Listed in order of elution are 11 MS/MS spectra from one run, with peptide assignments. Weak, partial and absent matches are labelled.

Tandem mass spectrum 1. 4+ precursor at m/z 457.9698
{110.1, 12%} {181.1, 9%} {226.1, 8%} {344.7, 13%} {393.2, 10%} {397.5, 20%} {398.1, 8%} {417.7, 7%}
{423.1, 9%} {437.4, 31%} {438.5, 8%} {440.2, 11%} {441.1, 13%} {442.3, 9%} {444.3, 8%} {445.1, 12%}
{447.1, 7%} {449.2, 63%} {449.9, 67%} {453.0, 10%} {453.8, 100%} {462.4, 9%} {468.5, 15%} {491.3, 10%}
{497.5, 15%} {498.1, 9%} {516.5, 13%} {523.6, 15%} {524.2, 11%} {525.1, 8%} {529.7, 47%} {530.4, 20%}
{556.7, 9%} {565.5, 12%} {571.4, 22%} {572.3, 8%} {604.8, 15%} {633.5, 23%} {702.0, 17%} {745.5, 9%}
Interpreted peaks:
y(2)++ 181.1
y(3) 498.1
y(9)++ 633.5
y(10)++ 702.0
y(10)+++ 468.5
y(11)++ 745.5
y(11)+++ 497.5
y(12)+++ 529.7
b(2)-NH3 226.1
p-H2O++++ 453.8
Imm-H 110.1
Suggested sequence: QNPSHTDQHTK[Carbamidomethyl]HWR
Reliability: 25%
Could also be: QNPSHTDQH[Carbamidomethyl]TKHWR (confidence 10%); QNPSH[Carbamidomethyl]TDQHTKHWR (confidence 5%); other (confidence 60%)
Localization is not certain.

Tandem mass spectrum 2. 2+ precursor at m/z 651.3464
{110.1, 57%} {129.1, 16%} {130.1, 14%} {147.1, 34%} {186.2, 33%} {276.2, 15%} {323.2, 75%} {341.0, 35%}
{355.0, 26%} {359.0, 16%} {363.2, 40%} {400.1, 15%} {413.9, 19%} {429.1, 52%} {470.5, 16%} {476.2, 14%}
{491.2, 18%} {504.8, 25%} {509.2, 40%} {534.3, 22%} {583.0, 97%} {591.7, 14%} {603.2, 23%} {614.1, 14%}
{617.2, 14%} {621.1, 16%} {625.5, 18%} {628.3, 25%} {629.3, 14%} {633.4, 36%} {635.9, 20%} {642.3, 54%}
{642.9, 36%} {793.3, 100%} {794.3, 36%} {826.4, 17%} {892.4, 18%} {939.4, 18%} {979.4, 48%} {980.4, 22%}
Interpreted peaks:
y(1) 147.1
y(2) 276.2
y(3) 363.2
y(4) 476.2
y(7) 793.3
y(8) 892.4
y(9) 979.4
y(10)++ 583.0
b(2) 323.2
b(4) 509.2
b(7) 826.4
b(7)++ 413.9
b(8) 939.4
y(1)-H2O 129.1
b(4)-H2O 491.2
p-H2O++ 642.3
y(7) isotope 794.3
y(9) isotope 980.4
Suggested sequence: HK[Carbamidomethyl]SVPGYLSEK
Reliability: 65%
Could also be: H[Carbamidomethyl]KSVPGYLSEK (confidence 10%); other (confidence 25%)
Localization is not certain.

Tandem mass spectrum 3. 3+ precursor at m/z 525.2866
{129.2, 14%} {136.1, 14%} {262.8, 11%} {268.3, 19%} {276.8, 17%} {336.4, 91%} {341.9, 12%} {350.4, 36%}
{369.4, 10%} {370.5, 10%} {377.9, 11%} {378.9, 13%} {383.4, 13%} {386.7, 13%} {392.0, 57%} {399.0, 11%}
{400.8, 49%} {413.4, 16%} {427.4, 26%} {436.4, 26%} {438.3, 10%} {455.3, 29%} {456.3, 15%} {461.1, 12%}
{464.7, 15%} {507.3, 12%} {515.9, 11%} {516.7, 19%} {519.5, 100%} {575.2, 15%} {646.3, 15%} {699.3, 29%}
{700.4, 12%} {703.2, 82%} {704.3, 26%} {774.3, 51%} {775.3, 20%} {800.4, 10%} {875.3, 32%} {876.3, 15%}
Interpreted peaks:
y(4) 461.1
y(5) 575.2
y(6) 646.3
y(7) 703.2
y(8) 774.3
y(9) 875.3
y(9)++ 438.3
b(3) 455.3
b(4)++ 276.8
b(5) 699.3
b(5)++ 350.4
b(6) 800.4
b(6)++ 400.8
b(7)++ 436.4
b(8)++ 464.7
b(7)-H2O++ or a(3) 427.4
p-H2O+++ 519.5
b(5) isotope 700.4
y(7) isotope 704.3
y(8) isotope 775.3
y(9) isotope 876.3
Suggested sequence: RK[Carbamidomethyl]LPFTAGANGEQK
Reliability: 45%
Could also be: [Carbamidomethyl]-RKLPFTAGANGEQK (confidence 25%); other (confidence 30%)
Localization is not certain.

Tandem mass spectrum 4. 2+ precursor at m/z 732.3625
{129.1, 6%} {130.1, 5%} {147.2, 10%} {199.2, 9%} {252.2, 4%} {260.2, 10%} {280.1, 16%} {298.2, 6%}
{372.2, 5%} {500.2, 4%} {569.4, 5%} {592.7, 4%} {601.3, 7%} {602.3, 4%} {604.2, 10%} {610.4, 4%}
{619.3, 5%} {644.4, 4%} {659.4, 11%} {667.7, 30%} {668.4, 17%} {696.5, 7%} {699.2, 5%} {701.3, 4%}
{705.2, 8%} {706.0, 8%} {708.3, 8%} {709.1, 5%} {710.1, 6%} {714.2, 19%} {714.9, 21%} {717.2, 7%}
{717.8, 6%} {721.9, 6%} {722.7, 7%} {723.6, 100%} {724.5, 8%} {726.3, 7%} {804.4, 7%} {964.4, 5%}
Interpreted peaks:
y(1) 147.2
y(2) 260.2
y(5) 604.2
y(7) 804.4
y(8) 964.4
y(11)++ 667.7
y(1)-H2O 129.1
y(6)-H2O 699.2
b(2)-NH3 298.2
p-H2O++ 723.6
Suggested sequence: EK[Carbamidomethyl]GQC[Carbamidomethyl]SISQELK
Reliability: 45%
Could also be: [Carbamidomethyl]-EKGQC[Carbamidomethyl]SISQELK (confidence 30%); other (confidence 25%)
Localization is not certain.

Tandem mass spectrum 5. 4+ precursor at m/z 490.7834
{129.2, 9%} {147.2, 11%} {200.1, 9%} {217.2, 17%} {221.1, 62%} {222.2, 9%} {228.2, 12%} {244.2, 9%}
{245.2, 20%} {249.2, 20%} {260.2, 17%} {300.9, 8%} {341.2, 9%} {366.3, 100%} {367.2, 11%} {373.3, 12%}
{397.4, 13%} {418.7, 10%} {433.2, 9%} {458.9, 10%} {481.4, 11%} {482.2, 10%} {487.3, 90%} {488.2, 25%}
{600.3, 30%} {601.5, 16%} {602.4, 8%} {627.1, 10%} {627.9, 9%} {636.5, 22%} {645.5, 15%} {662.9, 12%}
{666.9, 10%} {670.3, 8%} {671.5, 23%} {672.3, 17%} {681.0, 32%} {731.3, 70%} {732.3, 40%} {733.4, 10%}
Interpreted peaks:
y(1) 147.2
y(2) 260.2
y(3) 373.3
y(4) 487.3
y(4)++ 244.2
y(5) 600.3
y(5)++ 300.9
y(6) 671.5
b(5) 670.3
b(11)++ 645.5
b(12)++ 681.0
b(11)-H2O++ 636.5
y(4) isotope 488.2
Suggested sequence: [Carbamidomethyl]-IEKELKPYGSSAINILK
Reliability: 25%
Could also be: IEK[Carbamidomethyl]ELKPYGSSAINILK (confidence 25%); IEKELK[Carbamidomethyl]PYGSSAINILK (confidence 20%); other (confidence 30%)
Localization is not certain.

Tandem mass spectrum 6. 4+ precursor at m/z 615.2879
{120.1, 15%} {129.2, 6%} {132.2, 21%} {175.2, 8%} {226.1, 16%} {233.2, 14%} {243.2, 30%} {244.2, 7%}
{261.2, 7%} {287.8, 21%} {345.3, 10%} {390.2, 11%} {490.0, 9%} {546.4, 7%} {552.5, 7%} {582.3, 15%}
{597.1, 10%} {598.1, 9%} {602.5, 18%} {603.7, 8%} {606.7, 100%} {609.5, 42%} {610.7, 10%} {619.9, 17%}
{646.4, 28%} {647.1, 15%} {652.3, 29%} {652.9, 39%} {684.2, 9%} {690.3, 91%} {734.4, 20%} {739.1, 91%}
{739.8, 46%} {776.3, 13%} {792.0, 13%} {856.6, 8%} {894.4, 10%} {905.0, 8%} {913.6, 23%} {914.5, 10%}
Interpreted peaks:
y(1) 175.2
y(4)++ 287.8
y(5)++ 345.3
y(10)++ 619.9
y(12)++ 734.4
y(12)+++ 490.0
y(13)++ 792.0
y(14)++ 856.6
y(15)++ 913.6
y(15)+++ 609.5
y(17)+++ 690.3
y(18)+++ 739.1
b(2) 243.2
b(3) 390.2
b(2)-NH3 226.1
Imm-F 120.1
Suggested sequence: NQFLENEDTKFSLSDDQRDR with an M+1 precursor
Reliability: 99%

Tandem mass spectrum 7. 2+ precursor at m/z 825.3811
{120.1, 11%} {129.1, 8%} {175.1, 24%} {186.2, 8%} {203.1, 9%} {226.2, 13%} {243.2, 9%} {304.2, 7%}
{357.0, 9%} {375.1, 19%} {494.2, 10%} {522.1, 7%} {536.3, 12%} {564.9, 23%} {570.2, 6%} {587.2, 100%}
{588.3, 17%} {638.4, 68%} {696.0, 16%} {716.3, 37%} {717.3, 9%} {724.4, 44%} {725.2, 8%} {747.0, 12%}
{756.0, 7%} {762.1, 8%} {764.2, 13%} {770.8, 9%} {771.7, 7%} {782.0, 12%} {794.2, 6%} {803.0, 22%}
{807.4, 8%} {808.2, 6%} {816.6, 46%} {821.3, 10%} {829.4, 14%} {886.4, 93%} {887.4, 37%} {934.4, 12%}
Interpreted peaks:
y(1) 175.1
y(2) 304.2
y(4) 587.2
y(5) 716.3
y(6) 829.4
y(7) 886.4
y(8)++ 536.3
y(9)++ 564.9
y(10)++ 638.4
y(11)++ 696.0
y(12)++ 724.4
y(13)++ 782.0
b(2) 203.1
b(4) 375.1
b(5) 522.1
b(7) 764.2
b(8) 821.3
b(9) 934.4
y(4)-NH3 570.2
b(4)-H2O 357.0
a(5) 494.2
p-H2O++ 816.6
Imm-F 120.1
y(4) isotope 588.3
y(5) isotope 717.3
y(7) isotope 887.4
Suggested sequence: SDGDFGK[Carbamidomethyl]GLEPWER
Reliability: 90%

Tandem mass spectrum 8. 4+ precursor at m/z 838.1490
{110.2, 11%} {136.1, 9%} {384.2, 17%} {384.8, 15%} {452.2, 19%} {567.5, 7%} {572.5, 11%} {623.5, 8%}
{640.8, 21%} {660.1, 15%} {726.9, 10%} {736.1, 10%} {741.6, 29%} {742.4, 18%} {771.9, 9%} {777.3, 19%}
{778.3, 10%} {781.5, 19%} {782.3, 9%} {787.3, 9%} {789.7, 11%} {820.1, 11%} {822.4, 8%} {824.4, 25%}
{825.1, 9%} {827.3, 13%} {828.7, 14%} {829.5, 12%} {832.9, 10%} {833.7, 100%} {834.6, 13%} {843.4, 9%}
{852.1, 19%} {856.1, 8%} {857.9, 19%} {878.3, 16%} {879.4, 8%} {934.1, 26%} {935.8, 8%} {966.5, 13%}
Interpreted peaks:
y(3) 452.2
y(6) 777.3
y(7) 878.3
y(9)++ 572.5
y(10)++ 640.8
y(13)++ 820.1
y(15)++ 934.1
b(6)++ 384.2
b(11)++ 660.1
b(12)++ 741.6
b(21)+++ 857.9
Imm-H 110.2
Imm-Y 136.1
y(6) isotope 778.3
y(7) isotope 879.4
Suggested sequence: RLRPEDSFMSVYPMQTEHHQTPLDYNR with an M+2 precursor
Reliability: 99%

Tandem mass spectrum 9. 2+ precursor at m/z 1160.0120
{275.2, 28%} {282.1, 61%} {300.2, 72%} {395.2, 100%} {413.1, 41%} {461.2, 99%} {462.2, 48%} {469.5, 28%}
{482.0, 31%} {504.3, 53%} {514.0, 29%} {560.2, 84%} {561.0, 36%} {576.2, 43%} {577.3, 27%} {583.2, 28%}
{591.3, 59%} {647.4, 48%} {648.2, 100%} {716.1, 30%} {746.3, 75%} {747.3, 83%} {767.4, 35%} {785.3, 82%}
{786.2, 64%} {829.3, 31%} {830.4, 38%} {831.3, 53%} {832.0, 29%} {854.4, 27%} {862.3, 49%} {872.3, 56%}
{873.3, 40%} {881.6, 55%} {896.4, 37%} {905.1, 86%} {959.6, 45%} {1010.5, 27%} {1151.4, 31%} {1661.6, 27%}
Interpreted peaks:
y(2) 275.2
y(5) 504.3
y(6) 591.3
y(7) 648.2
y(8) 785.3
y(9) 872.3
y(10) 959.6
y(20)++ 1010.5
b(3) 300.2
b(4) 413.1
b(5) 560.2
b(6) 647.4
y(9)-H2O 854.4
y(18)-H3PO4 1661.6
y(19)-H3PO4++ 905.1
b(3)-H2O 282.1
b(4)-H2O 395.2
b(8)-H2O 829.3
p-H2O++ 1151.4
y(9) isotope 873.3
Suggested sequence: DPSLFSSLSAS[Phospho]STSSHGSSAAQK
Reliability: 25%
Could also be: DPSLFSS[Phospho]LSASSTSSHGSSAAQK (confidence 20%); DPSLFSSLS[Phospho]ASSTSSHGSSAAQK (confidence 15%); DPSLFSSLSASS[Phospho]TSSHGSSAAQK (confidence 15%); other (confidence 25%)
Localization is not certain.

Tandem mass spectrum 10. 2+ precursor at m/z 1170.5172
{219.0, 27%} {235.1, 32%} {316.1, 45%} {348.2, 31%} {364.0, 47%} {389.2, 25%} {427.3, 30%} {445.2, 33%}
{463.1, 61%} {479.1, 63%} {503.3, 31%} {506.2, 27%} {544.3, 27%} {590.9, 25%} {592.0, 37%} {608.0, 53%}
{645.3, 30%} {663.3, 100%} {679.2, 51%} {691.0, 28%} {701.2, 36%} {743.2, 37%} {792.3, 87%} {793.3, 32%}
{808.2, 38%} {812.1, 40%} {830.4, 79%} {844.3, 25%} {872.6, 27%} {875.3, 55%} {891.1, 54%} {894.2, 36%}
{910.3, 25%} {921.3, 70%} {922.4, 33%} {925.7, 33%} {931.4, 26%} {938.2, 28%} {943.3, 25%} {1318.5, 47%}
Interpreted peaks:
y(3) 389.2
y(5) 503.3
y(6) 663.3
y(7) 792.3
y(8) 921.3
y(12) 1318.5
y(17)++ 931.4
b(2) 235.1
b(3) 364.0
b(4) 479.1
b(5) 608.0
b(6) 679.2
b(7) 808.2
y(6)-H2O 645.3
y(7) isotope 793.3
y(8) isotope 922.4
Suggested sequence: M[Dioxidation]AEDEAETIGNLIEEC[Carbamidomethyl]GGLEK
Reliability: 90%

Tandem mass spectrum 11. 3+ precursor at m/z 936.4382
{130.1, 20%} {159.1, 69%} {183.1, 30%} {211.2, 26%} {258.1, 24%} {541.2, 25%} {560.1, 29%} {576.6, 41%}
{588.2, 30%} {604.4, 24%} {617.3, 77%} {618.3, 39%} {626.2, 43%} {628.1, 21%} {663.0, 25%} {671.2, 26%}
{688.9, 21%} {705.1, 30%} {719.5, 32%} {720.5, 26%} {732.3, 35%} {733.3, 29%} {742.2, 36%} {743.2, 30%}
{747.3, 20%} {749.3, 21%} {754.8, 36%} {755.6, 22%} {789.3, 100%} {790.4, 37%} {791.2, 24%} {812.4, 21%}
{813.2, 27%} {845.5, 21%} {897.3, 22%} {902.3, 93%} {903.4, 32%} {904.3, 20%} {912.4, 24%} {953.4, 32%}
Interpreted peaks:
y(4) 560.1
y(5) 617.3
y(6) 732.3
y(7) 789.3
y(8) 902.3
b(9)++ 541.2
b(10)++ 576.6
b(11)++ 626.2
b(12)++ 719.5
b(13)++ 754.8
b(16)++ 897.3
b(17)++ or b(8) 953.4
Imm-W 159.1
y(5) isotope 618.3
y(7) isotope 790.4
y(8) isotope 903.4
Suggested sequence: SPHQN[Deamidated]VC[Carbamidomethyl]EQAVWALGNIIGDGPQC[Carbamidomethyl]R
Reliability: 40%
Could also be: SPHQNVC[Carbamidomethyl]EQ[Deamidated]AVWALGNIIGDGPQC[Carbamidomethyl]R (confidence 30%); SPHQ[Deamidated]NVC[Carbamidomethyl]EQAVWALGNIIGDGPQC[Carbamidomethyl]R (confidence 20%)
Localization is not certain.

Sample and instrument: Proteins were subjected to digestion with trypsin. The fragmentation method was HCD. MS2 resolution: low (0.5 m/z tolerance).